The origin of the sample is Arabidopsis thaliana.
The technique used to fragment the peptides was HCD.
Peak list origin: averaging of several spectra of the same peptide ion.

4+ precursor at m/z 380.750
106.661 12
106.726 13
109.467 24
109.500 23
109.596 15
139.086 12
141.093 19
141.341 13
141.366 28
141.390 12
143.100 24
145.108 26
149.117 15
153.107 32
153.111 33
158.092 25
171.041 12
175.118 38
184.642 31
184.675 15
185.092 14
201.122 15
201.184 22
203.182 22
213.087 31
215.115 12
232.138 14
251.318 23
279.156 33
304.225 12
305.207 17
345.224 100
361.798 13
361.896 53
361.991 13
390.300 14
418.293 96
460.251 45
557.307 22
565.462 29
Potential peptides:
- [iTRAQ8plex]-LIK[iTRAQ8plex]PDLGR - 99%
Modifications: an iTRAQ 8-plex tag on the N-terminus and an iTRAQ 8-plex tag on K3 | Formula: C55[13C]14H122N18[15N]2O17 | Protein match: Asparagine synthetase [glutamine-hydrolyzing] 2 (ASN2, Q9LV77) | Protein positions: 416-423 | Taxon: Arabidopsis thaliana | Residues whose order the peaks leave open: I2-K3
What each peak is:
y1-NH3: 158.092
y1: 175.118
y2-NH3: 215.115
y2: 232.138
y5²⁺: 279.156
whole tag: 305.207
y3: 345.224
a1: 390.300
b1: 418.293
y4: 460.251
y5: 557.307